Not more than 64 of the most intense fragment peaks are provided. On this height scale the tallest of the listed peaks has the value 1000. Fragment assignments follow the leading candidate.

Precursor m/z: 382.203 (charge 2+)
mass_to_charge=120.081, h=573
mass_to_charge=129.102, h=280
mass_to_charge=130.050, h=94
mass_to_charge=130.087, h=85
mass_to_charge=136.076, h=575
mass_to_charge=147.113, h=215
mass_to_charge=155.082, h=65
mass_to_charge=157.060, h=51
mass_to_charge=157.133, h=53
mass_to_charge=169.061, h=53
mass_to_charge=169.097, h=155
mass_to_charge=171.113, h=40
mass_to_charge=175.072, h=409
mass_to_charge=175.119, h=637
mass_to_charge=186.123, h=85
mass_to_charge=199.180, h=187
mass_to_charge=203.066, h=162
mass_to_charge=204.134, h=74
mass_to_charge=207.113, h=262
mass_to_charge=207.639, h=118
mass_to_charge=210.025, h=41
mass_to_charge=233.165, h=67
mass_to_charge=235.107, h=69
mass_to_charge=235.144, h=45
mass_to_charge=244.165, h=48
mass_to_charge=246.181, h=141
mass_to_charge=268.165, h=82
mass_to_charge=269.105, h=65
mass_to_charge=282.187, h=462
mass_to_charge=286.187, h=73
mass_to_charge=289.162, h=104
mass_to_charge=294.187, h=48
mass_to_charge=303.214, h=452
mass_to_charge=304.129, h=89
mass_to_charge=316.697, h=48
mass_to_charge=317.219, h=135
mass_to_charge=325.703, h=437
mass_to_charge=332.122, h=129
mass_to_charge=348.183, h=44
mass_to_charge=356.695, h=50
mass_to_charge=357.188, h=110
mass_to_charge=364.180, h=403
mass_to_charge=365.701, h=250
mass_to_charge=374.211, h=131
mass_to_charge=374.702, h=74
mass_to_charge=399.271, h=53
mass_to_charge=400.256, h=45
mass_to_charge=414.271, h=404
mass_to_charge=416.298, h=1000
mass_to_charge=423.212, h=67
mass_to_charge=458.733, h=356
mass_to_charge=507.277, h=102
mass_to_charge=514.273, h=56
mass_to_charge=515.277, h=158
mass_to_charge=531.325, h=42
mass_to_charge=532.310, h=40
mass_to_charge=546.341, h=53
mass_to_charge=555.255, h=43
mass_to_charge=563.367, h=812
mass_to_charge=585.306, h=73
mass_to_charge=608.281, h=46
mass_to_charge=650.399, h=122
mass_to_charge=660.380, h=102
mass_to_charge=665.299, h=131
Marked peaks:
129.102 y1-18
130.087 y1-17
136.076 imm Y
147.113 y1
169.061 b2-18
207.639 y4(2+)
246.181 y2
317.219 y3
332.122 b3-18
414.271 y4
Match: EGYPAVK
Confidence: probable, 90%
Theoretical neutral mass: 762.3912 Da; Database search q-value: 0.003; Protein match: [Pyruvate dehydrogenase (acetyl-transferring)] kinase isozyme 3, mitochondrial (Pdk3, Q922H2); Protein positions: 265-271; Organism: Mus musculus

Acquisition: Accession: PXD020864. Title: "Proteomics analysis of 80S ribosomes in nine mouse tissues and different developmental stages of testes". Origin (species): Mus musculus. Sample conditions: material: kidney; time: adult; extract: 80S ribosome (monosome) proteins. Proteins were digested with trypsin. Fragment spectra were generated by HCD and measured on Orbitrap Fusion Lumos.